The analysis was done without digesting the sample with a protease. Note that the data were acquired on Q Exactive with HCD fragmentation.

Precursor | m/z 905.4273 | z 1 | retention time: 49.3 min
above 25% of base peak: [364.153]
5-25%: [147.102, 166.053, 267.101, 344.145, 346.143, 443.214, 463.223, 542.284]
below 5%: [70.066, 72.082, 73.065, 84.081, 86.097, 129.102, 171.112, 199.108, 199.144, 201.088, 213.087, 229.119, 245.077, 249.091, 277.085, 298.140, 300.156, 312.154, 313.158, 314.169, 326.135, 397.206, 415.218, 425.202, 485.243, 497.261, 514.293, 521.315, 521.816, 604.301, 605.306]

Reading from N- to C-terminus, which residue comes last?
M, methionine.

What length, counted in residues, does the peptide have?
A total of 8 residues.

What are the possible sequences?
1. EDVVVPTM(ox)	99%

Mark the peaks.
mz,ion
364.153,y3
443.214,b4
344.145,b3
463.223,y4
166.053,y1
346.143,y3-H2O
267.101,y2
542.284,b5
199.108,internal PT
415.218,a4
425.202,b4-H2O
72.082,imm. V
70.066,imm. P
300.156,y3-CH4SO
199.144,internal VV
314.169,internal DVV
245.077,b2
249.091,y2-H2O
171.112,internal PT-CO

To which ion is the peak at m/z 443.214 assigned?
The ion at m/z 443.214 is b4, corresponding to the first 4 residues (EDVV), charge 1+.

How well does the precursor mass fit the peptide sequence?
Expected m/z 905.4285; deviation -1.3 ppm.